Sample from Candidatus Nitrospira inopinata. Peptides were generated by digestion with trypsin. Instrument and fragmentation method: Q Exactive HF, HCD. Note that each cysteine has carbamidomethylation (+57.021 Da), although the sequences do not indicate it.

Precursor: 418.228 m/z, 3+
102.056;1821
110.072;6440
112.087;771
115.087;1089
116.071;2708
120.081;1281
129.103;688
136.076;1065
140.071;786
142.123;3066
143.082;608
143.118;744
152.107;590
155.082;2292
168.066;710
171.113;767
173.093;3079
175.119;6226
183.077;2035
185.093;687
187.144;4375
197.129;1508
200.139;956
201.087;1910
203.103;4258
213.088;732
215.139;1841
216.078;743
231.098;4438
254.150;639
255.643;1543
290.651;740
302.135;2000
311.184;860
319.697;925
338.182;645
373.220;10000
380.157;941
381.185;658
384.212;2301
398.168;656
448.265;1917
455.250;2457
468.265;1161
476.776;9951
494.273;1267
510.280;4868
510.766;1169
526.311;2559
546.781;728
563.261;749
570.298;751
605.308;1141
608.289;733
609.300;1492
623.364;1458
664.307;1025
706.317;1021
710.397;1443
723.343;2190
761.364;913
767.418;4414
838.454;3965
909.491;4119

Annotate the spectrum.
102.056,E immonium
110.072,H immonium
112.087,R-NH3 immonium
115.087,internal-AA-CO
143.082,internal-AA
173.093,internal-EA-CO
175.119,y1
183.077,internal-EA-H2O
187.144,a2
197.129,b2-H2O
201.087,internal-EA
203.103,internal-TE-CO
213.088,internal-TE-H2O
215.139,b2
231.098,internal-TE
255.643,y4^2+
302.135,internal-TEA
338.182,internal-SLH
373.220,y3
384.212,y7^2+
455.250,y9^2+
510.280,y4
510.766,y10-H2O^2+
570.298,y11^2+
623.364,y5
710.397,y6
767.418,y7
838.454,y8
909.491,y9

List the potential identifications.
- ITEAAGSLHPTR (confident)

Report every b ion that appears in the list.
b2.

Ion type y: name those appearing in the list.
y1, y3, y4, y5, y6, y7, y8, y9 and y11.